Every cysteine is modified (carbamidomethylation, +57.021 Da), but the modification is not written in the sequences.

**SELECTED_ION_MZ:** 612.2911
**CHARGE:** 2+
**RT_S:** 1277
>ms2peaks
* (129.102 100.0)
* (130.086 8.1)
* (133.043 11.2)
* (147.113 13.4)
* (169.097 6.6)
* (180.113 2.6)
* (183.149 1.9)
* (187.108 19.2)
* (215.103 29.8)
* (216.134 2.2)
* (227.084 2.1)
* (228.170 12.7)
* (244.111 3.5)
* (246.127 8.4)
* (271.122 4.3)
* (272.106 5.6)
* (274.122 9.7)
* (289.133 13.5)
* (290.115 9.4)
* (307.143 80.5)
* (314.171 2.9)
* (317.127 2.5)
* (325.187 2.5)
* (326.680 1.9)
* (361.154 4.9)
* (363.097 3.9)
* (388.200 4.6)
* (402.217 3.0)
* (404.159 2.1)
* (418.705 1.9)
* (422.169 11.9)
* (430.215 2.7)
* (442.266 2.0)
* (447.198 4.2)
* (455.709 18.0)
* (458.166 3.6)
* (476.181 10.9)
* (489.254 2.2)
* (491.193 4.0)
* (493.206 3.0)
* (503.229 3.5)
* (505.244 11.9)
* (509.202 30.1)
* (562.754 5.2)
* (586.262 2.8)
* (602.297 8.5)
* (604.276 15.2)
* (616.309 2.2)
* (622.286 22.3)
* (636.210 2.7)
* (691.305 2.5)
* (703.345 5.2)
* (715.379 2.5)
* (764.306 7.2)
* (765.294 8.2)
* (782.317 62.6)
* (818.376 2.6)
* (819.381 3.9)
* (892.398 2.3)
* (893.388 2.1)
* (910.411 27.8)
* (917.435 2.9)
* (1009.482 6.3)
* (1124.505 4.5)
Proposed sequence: VDVKCLSDCK
Reliability: confident
Theoretical neutral mass: 1222.5686 Da; Order not fixed by the main ion series: none
Annotation:
129.10: y1-H2O
130.09: y1-NH3
133.04: immonium C(cam)
147.11: y1
187.11: a2
215.10: b2
228.17: int(VK)
246.13: int(CL-CO)
274.12: int(CL)
289.13: y2-H2O
290.12: y2-NH3
307.14: y2
314.17: b3
361.15: int(CLS)
363.10: int(SDC)
388.20: int(VKC)
402.22: int(KCL)
404.16: y3-H2O
422.17: y3
442.27: b4
447.20: y7-NH3(2+)
455.71: y7(2+)
476.18: int(CLSD)
491.19: y4-H2O
503.23: int(DVKC)
505.24: y8(2+)
509.20: y4
562.75: y9(2+)
602.30: b5
604.28: y5-H2O
622.29: y5
715.38: b6
764.31: y6-H2O
765.29: y6-NH3
782.32: y6
892.40: y7-H2O
893.39: y7-NH3
910.41: y7
917.44: b8
1009.48: y8
1124.51: y9

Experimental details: Sample details: run type: standard. For these spectra the fragmentation method was HCD. No biological sample was used; the peptides were synthesised.